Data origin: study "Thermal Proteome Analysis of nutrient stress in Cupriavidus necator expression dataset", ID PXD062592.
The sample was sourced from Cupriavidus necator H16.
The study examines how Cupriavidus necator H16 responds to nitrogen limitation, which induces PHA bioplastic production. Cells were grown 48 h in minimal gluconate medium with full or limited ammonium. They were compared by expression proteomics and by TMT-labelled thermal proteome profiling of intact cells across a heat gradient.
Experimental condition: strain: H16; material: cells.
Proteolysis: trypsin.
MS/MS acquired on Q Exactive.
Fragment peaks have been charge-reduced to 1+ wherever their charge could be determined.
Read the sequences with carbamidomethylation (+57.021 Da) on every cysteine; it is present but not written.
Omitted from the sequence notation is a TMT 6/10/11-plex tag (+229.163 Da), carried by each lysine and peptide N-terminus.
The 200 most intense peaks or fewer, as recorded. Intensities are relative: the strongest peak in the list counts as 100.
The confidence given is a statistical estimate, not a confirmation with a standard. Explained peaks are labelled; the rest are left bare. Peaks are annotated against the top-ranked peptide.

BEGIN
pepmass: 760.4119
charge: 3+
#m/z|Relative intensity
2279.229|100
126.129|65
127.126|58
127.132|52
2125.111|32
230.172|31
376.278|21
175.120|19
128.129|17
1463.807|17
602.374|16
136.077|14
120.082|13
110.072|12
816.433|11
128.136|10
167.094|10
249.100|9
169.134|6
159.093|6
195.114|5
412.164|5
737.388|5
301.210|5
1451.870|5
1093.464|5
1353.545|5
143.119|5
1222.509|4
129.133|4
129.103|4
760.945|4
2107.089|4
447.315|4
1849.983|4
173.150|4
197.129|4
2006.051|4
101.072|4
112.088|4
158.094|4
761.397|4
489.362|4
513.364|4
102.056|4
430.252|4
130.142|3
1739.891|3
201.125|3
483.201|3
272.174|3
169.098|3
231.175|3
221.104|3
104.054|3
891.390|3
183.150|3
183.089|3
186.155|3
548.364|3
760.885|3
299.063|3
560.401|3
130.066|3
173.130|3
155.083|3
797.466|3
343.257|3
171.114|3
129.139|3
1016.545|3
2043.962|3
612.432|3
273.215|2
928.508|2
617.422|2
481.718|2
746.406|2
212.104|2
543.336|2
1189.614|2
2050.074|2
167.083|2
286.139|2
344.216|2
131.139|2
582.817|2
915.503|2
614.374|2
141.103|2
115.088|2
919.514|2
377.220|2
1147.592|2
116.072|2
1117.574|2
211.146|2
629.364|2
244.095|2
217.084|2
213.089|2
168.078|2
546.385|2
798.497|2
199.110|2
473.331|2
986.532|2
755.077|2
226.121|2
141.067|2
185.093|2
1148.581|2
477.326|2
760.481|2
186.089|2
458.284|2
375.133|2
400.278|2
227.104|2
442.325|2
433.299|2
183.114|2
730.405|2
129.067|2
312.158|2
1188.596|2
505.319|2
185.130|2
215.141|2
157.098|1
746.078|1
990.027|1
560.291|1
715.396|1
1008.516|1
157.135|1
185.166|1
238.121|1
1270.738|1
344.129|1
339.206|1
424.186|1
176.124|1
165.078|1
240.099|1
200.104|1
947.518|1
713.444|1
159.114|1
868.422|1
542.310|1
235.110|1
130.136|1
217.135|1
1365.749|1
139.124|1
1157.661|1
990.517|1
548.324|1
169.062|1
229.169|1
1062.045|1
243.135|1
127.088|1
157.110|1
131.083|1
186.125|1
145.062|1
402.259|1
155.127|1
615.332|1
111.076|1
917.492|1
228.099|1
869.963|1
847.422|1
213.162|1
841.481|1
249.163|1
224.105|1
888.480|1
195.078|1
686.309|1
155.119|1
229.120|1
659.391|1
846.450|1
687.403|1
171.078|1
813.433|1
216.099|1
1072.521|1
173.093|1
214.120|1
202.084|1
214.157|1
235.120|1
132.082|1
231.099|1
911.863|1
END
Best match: unknown
Observed mass: 2278.214 Da